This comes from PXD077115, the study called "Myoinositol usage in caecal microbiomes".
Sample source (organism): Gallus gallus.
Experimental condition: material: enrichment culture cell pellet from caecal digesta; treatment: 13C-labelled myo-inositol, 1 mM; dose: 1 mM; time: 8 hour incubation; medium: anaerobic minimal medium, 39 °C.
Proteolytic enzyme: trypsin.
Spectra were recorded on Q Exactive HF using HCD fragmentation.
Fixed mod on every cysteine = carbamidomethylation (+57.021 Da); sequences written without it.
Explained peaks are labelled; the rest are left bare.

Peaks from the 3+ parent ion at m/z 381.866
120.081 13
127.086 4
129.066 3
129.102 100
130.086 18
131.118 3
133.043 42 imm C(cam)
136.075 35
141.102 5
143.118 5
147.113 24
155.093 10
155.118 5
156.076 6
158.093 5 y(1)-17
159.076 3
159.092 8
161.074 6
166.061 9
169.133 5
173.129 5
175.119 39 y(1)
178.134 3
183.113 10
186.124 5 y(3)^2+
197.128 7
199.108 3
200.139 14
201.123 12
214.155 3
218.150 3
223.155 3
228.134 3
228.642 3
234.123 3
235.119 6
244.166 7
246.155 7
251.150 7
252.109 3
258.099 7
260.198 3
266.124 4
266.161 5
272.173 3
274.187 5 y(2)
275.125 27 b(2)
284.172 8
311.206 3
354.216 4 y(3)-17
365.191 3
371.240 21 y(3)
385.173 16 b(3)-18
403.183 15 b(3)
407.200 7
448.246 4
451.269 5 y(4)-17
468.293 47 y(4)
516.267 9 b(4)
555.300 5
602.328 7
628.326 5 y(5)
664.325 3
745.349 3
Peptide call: HHQLCPPVR
Estimated confidence: almost certain, 99%
Mods: only the fixed ones; Theoretical neutral mass: 1142.5767 Da; Intensity explained: 36%; Bond coverage: 7 of 8; Protein match: RING-type E3 ubiquitin transferase (TRIM25, A0A8V1AMT6); Precursor neutral mass: 1142.576 Da